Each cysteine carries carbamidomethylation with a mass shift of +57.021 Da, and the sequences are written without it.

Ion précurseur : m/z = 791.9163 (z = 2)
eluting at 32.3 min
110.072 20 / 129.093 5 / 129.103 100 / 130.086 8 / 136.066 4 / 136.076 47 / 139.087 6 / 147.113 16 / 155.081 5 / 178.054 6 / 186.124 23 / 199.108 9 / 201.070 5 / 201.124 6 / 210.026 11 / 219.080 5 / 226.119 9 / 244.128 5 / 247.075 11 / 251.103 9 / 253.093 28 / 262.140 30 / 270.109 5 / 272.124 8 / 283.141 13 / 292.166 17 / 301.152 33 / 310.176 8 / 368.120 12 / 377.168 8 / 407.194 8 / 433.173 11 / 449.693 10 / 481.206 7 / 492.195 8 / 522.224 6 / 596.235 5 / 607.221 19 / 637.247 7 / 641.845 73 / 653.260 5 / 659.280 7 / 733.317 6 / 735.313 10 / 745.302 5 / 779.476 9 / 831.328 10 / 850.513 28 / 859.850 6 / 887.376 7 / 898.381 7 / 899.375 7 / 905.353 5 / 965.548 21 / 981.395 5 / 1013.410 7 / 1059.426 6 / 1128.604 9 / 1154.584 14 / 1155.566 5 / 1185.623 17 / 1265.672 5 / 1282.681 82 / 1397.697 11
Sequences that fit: {"GKDPGYDASLRLYK": "confident, 99%"}
Formula: C71H111N19O22
Calculated monoisotopic mass: 1581.8151 Da
Explained intensity: 60%
Cleavages seen: 9 of 13
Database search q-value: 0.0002
Precursor neutral mass: 1581.818 Da
Order taken from the database: G1-K2, S9-L12
Annotated peaks: 147.113 -> y1 | 310.176 -> y2 | 779.476 -> y6 | 850.513 -> y7 | 965.548 -> y8 | 1128.604 -> y9 | 1185.623 -> y10 | 1282.681 -> y11 | 641.845 -> y11++ | 1397.697 -> y12 | 186.124 -> b2 | 301.152 -> b3 | 733.317 -> b7 | 129.103 -> y1-H2O | 130.086 -> y1-NH3 | 292.166 -> y2-H2O | 283.141 -> b3-H2O | 155.081 -> int(PG) | 201.124 -> int(SL) | 244.128 -> int(KD) | 270.109 -> int(DPG) | 433.173 -> int(DPGY) | 136.076 -> Y immonium

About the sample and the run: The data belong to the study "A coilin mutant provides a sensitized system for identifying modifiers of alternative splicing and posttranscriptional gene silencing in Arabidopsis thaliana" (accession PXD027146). This one is from Arabidopsis thaliana. Proteins were digested with trypsin. The measurements used Q Exactive as the mass spectrometer and HCD for fragmentation.